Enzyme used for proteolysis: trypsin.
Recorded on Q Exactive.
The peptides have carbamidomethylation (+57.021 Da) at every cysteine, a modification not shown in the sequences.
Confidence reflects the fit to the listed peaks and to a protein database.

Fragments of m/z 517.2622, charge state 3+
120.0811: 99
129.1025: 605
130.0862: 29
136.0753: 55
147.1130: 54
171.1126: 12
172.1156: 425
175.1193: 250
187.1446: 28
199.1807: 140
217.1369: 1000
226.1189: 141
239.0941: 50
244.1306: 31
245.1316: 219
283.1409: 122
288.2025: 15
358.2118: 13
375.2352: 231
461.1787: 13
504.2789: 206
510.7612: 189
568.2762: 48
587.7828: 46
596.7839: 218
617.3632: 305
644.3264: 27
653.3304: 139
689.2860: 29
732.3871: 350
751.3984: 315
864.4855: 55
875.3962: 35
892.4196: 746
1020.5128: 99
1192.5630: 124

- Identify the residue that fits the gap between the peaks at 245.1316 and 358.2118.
  The residue mass of leucine or isoleucine (L/I) is 113.0841, which matches the gap of 113.0802.

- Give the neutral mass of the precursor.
  The expression (m/z − 1.00728) × 3 evaluates to 1548.765 Da.

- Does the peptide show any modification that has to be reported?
  Yes. The peptide carries the following: deamidation on N5.

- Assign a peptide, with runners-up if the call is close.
  MLIGN(deam)KCDLESIR (firm)

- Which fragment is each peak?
  217.1369 a2+ | 892.4196 y7+ | 732.3871 y6+ | 617.3632 y5+ | 175.1193 y1+ | 375.2352 y3+ | 245.1316 b2+ | 596.7839 y10++ | 504.2789 y4+ | 510.7612 y8++ | 653.3304 y11++ | 1192.5630 y10+ | 1020.5128 y8+ | 568.2762 y9++ | 587.7828 y10-H2O++ | 875.3962 y7-NH3+ | 244.1306 y4-NH3++ | 644.3264 y11-H2O++ | 288.2025 y2+ | 461.1787 int. GN(deam)KC | 358.2118 b3+ | 171.1126 int. IG

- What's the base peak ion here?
  The peak at m/z 217.1369 belongs to a2+, i.e. the first 2 residues (ML), charge 1+, minus CO.

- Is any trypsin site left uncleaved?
  The enzyme failed to cut after K6, giving a count of 1.

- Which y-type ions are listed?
  y1, y2, y3, y4, y5, y6, y7, y8, y9, y10 and y11.